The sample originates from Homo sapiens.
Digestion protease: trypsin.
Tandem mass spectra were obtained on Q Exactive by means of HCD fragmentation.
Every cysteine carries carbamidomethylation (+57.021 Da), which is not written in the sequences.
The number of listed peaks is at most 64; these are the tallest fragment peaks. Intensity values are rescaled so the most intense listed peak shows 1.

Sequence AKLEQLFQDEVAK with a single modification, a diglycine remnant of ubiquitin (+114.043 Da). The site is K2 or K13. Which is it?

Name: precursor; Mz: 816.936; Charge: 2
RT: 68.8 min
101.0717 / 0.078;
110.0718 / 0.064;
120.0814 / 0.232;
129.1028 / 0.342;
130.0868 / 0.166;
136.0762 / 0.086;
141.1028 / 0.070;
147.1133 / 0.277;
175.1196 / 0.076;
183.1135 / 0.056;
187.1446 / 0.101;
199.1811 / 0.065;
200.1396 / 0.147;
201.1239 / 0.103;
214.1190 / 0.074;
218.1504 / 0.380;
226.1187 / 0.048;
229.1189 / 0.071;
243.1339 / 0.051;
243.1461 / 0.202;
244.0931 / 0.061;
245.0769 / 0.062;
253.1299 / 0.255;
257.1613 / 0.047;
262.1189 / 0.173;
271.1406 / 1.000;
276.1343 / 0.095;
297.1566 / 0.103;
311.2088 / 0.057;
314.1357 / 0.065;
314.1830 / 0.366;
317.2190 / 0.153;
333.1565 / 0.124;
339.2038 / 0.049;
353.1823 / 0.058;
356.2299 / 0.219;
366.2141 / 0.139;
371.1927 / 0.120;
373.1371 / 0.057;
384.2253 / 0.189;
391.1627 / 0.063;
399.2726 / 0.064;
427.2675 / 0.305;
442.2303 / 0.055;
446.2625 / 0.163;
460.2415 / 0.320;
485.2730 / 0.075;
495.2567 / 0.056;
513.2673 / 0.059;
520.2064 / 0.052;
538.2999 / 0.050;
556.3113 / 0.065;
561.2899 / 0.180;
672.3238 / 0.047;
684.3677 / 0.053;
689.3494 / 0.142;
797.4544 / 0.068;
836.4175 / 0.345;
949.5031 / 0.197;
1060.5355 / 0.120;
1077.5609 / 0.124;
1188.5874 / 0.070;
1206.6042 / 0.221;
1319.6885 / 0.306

It is on K2, making the peptide AK[GG]LEQLFQDEVAK. The evidence from y2 at 218.1504, b2 at 314.1830 and y7 at 836.4175 fits K2 and not K13.

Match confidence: 99%
Annotation: 218.1504 [y2], 314.1830 [b2], 836.4175 [y7], 129.1028 [y1-H2O], 1319.6885 [y11], 427.2675 [b3], 147.1133 [y1], 120.0814 [immonium F], 1206.6042 [y10], 356.2299 [int(K[GG]L)], 949.5031 [y8], 561.2899 [y5], 130.0868 [y1-NH3], 446.2625 [y4], 317.2190 [y3], 200.1396 [y2-H2O], 689.3494 [y6], 1077.5609 [y9], 371.1927 [int(LEQ)], 1060.5355 [y9-NH3], 297.1566 [b2-NH3], 201.1239 [y2-NH3], 276.1343 [int(FQ)], 101.0717 [immonium Q], 485.2730 [int(K[GG]LE)], 229.1189 [int(EV)], 1188.5874 [y10-H2O], 797.4544 [b6], 556.3113 [b4], 399.2726 [a3], 391.1627 [int(FQD)], 245.0769 [int(DE)], 244.0931 [int(QD)], 353.1823 [int(LEQ-H2O)], 373.1371 [int(QDE)], 684.3677 [b5], 520.2064 [int(FQDE)], 243.1339 [int(LE)], 538.2999 [b4-H2O], 672.3238 [y6-NH3]